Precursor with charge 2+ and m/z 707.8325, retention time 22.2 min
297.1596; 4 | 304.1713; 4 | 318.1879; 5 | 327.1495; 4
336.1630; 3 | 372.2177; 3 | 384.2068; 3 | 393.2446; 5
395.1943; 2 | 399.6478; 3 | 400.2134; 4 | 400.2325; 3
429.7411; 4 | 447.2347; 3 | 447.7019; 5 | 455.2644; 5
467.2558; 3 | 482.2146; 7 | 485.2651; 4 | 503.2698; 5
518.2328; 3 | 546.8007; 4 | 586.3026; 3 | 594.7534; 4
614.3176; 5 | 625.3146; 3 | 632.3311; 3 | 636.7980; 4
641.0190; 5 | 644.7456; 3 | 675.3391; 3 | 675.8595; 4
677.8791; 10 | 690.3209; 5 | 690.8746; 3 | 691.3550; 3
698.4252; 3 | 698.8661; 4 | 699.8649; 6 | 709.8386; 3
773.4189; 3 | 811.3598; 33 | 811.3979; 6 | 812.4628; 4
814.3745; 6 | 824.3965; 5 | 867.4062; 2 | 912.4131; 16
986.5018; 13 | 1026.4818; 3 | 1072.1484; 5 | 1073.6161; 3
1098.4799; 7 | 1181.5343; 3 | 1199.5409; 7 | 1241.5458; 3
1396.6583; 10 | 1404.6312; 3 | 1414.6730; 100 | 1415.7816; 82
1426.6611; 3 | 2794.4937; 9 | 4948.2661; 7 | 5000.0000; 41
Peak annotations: 447.23 = y4, 811.36 = y7 +GFC(cam), 912.41 = y8 +T, 1098.48 = y9 +W, 1199.54 = y10 +T, 503.27 = b4, 447.70 = y8-H2O^2+, 1181.53 = y10-H2O, 485.27 = b4-H2O, 586.30 = b5-H2O, 1414.67 = p
Possible identities: {"SKTWTGFC(cam)GNTR": "fairly confident, 90%"}
Mods: carbamidomethylation on C8
Formula: C60H91N19O19S
Monoisotopic mass: 1413.6459 Da
Precursor mass error: +3.2 ppm
Intensity explained: 35%
Bond coverage: 5 of 11
From protein: Defensin-like protein 19 (PDF1.4, P82787)
Position in protein: 35-46
Taxon: Arabidopsis thaliana
Measured neutral mass: 1413.650 Da
Order taken from the database: S1-K2, G6-C8, G9-R12

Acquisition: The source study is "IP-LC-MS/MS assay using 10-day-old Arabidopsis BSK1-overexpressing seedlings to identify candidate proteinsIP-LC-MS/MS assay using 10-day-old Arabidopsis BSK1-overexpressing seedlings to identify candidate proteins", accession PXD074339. The sample is from Arabidopsis thaliana. Sample details: material: seedlings; time: 10 days; extract: anti-GFP immunoprecipitation. Protease for the digest: trypsin. Instrument: timsTOF Pro, CID.